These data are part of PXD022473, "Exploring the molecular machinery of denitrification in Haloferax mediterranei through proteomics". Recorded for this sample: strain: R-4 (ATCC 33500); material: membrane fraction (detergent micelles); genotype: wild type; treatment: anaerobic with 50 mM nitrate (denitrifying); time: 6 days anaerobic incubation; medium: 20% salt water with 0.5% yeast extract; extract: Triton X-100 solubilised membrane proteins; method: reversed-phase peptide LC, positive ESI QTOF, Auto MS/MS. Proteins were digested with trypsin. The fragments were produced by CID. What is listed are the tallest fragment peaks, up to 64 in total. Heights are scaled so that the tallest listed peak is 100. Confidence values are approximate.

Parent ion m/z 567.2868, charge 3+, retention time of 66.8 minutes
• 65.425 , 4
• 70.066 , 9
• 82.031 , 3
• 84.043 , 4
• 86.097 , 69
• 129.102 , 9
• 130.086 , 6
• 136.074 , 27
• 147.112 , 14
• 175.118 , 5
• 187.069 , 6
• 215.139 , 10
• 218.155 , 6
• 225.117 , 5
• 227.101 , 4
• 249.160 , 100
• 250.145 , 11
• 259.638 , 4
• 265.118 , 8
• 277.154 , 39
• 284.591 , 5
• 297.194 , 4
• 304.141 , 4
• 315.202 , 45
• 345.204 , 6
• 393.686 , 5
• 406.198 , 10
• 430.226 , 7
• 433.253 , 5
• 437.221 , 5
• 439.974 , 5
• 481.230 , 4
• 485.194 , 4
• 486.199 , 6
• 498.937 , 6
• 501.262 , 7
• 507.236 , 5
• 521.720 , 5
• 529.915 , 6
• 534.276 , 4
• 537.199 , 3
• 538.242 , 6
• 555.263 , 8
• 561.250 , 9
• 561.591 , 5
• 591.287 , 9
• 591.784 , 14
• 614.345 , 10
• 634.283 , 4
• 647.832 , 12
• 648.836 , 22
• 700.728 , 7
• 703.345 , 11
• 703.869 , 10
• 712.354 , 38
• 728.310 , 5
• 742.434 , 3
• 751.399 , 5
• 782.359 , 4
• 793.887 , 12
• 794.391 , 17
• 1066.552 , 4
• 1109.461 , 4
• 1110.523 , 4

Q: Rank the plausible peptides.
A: LYELDSDIHLADPAK
Estimated confidence: 0.99

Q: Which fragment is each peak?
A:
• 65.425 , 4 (none)
• 70.066 , 9 (imm. P)
• 82.031 , 3 (none)
• 84.043 , 4 (imm. E-H2O)
• 86.097 , 69 (imm. L/I)
• 129.102 , 9 (y1-H2O)
• 130.086 , 6 (y1-NH3)
• 136.074 , 27 (imm. Y)
• 147.112 , 14 (y1)
• 175.118 , 5 (none)
• 187.069 , 6 (internal AD)
• 215.139 , 10 (none)
• 218.155 , 6 (none)
• 225.117 , 5 (none)
• 227.101 , 4 (none)
• 249.160 , 100 (a2)
• 250.145 , 11 (none)
• 259.638 , 4 (none)
• 265.118 , 8 (none)
• 277.154 , 39 (b2)
• 284.591 , 5 (none)
• 297.194 , 4 (y3-H2O)
• 304.141 , 4 (none)
• 315.202 , 45 (y3)
• 345.204 , 6 (none)
• 393.686 , 5 (none)
• 406.198 , 10 (b3)
• 430.226 , 7 (y4)
• 433.253 , 5 (none)
• 437.221 , 5 (none)
• 439.974 , 5 (none)
• 481.230 , 4 (none)
• 485.194 , 4 (none)
• 486.199 , 6 (none)
• 498.937 , 6 (none)
• 501.262 , 7 (y5)
• 507.236 , 5 (none)
• 521.720 , 5 (none)
• 529.915 , 6 (none)
• 534.276 , 4 (none)
• 537.199 , 3 (none)
• 538.242 , 6 (none)
• 555.263 , 8 (none)
• 561.250 , 9 (none)
• 561.591 , 5 (none)
• 591.287 , 9 (y11²⁺)
• 591.784 , 14 (none)
• 614.345 , 10 (y6)
• 634.283 , 4 (none)
• 647.832 , 12 (y12²⁺)
• 648.836 , 22 (none)
• 700.728 , 7 (none)
• 703.345 , 11 (y13-H2O²⁺)
• 703.869 , 10 (none)
• 712.354 , 38 (y13²⁺)
• 728.310 , 5 (none)
• 742.434 , 3 (none)
• 751.399 , 5 (y7)
• 782.359 , 4 (none)
• 793.887 , 12 (y14²⁺)
• 794.391 , 17 (y14²⁺ iso1)
• 1066.552 , 4 (y10)
• 1109.461 , 4 (none)
• 1110.523 , 4 (none)

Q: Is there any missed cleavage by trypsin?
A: None were missed.

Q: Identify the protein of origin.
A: ABC transporter substrate-binding protein (HFX_1687, I3R583), residues 132 to 146.